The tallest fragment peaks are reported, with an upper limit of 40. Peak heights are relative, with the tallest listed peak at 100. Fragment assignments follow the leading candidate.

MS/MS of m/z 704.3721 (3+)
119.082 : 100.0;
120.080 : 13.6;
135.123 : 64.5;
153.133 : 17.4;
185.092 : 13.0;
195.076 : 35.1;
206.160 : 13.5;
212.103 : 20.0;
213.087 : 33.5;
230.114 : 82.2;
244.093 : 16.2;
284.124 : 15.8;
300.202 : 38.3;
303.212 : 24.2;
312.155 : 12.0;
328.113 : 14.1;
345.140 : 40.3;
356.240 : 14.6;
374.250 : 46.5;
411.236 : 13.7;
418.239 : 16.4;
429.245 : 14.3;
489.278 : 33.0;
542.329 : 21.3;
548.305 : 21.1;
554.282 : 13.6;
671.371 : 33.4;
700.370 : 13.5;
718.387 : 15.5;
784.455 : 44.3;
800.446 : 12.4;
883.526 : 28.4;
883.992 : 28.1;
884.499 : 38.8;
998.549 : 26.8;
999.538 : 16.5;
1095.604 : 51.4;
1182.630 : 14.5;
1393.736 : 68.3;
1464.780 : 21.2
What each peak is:
153.133 y1+ +K[+6.0201]
300.202 y2+ +F
429.245 y3+ +E
542.329 y4+ +I
671.371 y5+ +E
784.455 y6+ +L
883.526 y7+ +V
998.549 y8+ +D
1095.604 y9+ +P
548.305 y9++
1182.630 y10+ +S
1393.736 y12+ +PN
1464.780 y13+ +A
883.992 y16++ +PAK[+6.0201]
230.114 b2+ +TQ
345.140 b3+ +D
718.387 b7+
135.123 y1-H2O+
411.236 y3-H2O+
212.103 b2-H2O+
213.087 b2-NH3+
328.113 b3-NH3+
700.370 b7-H2O+
185.092 internal SP
206.160 internal AK[+6.0201]
244.093 internal QD
284.124 internal DPA
303.212 internal PAK[+6.0201]
312.155 internal PDV
374.250 internal PAK[+6.0201]A
418.239 internal DPAK[+6.0201]
554.282 internal PDVLE
120.080 Imm-F
884.499 y16++ 13C
Best match: TQDPAK[+6.0201]APNSPDVLEIEFK[+6.0201] 99%
Modifications: a heavy SILAC label on K6 and a heavy SILAC label on K19 | Calculated mass: 2110.0985 Da | Mass error: -1.9 ppm | Explained intensity: 82% | Bond coverage: 14 of 18 | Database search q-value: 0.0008 | Protein: Argininosuccinate synthase (Ass1, P16460) | Residues: 210-228 | Neutral mass: 2110.094 Da | Stretches of unproven order: T1-Q2, P4-K6, P8-N9

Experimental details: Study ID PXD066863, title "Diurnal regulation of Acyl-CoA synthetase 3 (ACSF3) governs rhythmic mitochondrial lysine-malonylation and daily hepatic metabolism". The sample comes from Mus musculus. The sample: material: liver; genotype: Acsf3 knockdown (sh-Acsf3); time: 21 hour; extract: anti-malonyl-lysine antibody enrichment; spike-in: heavy SILAC liver reference mix. Digestion of the proteins employed trypsin. Measured on Orbitrap Exploris 480 (HCD).